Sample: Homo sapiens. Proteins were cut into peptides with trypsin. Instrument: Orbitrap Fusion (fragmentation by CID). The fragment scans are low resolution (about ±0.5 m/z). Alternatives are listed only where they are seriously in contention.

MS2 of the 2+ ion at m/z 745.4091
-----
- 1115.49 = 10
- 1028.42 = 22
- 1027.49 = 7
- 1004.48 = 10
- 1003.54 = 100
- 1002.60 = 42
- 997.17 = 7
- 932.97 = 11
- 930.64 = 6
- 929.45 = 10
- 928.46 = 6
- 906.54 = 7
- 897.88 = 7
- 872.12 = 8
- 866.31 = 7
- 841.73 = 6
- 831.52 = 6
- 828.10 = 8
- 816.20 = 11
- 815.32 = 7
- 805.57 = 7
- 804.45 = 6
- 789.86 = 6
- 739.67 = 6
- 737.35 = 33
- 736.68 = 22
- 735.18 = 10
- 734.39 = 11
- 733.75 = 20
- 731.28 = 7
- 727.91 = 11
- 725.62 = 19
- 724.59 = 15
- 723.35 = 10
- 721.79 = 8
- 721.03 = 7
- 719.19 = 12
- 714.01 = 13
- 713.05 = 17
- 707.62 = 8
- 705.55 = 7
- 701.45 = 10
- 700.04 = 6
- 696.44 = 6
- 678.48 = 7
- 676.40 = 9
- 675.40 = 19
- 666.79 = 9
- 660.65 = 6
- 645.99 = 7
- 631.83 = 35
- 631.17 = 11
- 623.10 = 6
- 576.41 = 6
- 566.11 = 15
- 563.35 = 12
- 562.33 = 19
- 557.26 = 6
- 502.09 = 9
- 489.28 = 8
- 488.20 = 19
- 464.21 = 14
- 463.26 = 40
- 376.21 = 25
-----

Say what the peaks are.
{"376.21": "y1+", "463.26": "y2+", "464.21": "y2+ isotope", "488.20": "b4+", "489.28": "b4+ isotope", "562.33": "y3+", "631.83": "y9++", "675.40": "y4+", "676.40": "y4+ isotope", "737.35": "p-NH3++", "804.45": "y5+", "815.32": "b7+", "928.46": "b8+", "1002.60": "y7+", "1027.49": "b9+"}

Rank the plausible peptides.
VEMQPTELVSK(tmt), 99%